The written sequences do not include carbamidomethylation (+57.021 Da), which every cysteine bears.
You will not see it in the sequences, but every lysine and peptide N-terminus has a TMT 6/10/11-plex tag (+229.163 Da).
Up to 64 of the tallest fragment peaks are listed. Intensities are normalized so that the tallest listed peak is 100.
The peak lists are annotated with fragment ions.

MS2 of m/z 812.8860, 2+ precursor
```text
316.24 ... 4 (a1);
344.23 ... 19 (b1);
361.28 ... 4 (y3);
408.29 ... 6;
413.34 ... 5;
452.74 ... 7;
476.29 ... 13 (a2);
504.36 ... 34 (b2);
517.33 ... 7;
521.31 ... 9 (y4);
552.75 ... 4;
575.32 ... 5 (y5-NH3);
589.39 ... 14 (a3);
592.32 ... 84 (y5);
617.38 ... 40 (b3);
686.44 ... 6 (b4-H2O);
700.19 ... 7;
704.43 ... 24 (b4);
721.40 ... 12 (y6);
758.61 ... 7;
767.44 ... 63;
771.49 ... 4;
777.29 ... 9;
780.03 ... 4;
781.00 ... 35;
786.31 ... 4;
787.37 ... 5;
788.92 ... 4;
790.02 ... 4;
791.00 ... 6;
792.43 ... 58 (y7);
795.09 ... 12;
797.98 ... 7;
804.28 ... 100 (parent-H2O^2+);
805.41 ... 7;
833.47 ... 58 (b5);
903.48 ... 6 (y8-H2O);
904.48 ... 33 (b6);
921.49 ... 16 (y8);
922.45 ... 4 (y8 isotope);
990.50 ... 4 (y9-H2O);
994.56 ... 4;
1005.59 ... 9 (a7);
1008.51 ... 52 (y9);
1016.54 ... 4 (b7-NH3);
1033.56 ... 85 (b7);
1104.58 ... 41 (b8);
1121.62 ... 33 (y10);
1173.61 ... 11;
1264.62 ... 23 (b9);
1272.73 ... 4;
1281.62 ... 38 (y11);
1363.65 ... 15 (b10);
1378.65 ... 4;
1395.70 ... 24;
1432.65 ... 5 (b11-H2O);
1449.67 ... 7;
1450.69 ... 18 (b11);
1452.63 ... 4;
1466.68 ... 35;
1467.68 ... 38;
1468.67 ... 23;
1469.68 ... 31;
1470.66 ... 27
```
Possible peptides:
* NCLSEAEACVSR (0.99)
Mods: only the fixed ones
Formula: C61[13C]4H110N19[15N]O24S2
Theoretical neutral mass: 1623.7548 Da
Matched intensity: 68%
Source protein: Lysine-specific demethylase 5C (KDM5C, P41229)
Protein positions: 817-828
Measured neutral mass: 1623.757 Da
Order not fixed by the main ion series: none

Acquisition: In terms of species, the sample is from Homo sapiens. Sample conditions: run type: fraction series; strain: Jurkat; material: cells; health: T-cell acute lymphoblastic leukemia cell line; time: 4 hours; tmt channels: vehicle (DMSO) x3, ALV1 1 µM, ALV2 1 µM; fraction: 8. The enzyme used for digestion was trypsin. Setup: Orbitrap Fusion Lumos, CID. MS2 resolution: low (0.5 m/z tolerance).